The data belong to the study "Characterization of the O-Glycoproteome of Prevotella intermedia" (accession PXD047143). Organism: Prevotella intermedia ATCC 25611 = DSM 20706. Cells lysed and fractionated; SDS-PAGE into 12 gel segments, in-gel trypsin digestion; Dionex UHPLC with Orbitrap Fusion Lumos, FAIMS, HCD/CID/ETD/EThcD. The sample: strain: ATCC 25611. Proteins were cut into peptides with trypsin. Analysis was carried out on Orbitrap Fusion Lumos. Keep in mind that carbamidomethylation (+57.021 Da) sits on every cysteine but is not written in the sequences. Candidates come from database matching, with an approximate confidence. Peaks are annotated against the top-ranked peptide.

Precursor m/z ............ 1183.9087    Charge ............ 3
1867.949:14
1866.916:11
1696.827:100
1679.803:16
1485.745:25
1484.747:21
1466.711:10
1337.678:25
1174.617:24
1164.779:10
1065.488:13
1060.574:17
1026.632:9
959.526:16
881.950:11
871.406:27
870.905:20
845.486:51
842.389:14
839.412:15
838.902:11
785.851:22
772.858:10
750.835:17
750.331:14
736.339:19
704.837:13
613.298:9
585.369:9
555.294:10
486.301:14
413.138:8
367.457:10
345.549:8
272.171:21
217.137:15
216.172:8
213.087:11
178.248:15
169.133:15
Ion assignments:
213.087  internal-PD
217.137  a2
272.171  y2
486.301  y4
555.294  b6-CH4SO
585.369  y5
750.331  b13²⁺
750.835  b13²⁺ M+1
785.851  b14²⁺
842.389  b15²⁺
845.486  y7
870.905  b16²⁺
871.406  b16²⁺ M+1
959.526  y8
1060.574  y9
1174.617  y10
1337.678  y11
1484.747  y12
1485.745  y12 M+1
1679.803  y14-NH3
1696.827  y14
1866.916  y16
Candidates, best first:
#1 LMGM[Oxidation]GIFCHELGHALGLPDFYNTNPYVTLPR [50%]
#2 LM[Oxidation]GMGIFCHELGHALGLPDFYNTNPYVTLPR [40%]
The peaks do not settle the modification site.
Precursor neutral mass: 3548.704 Da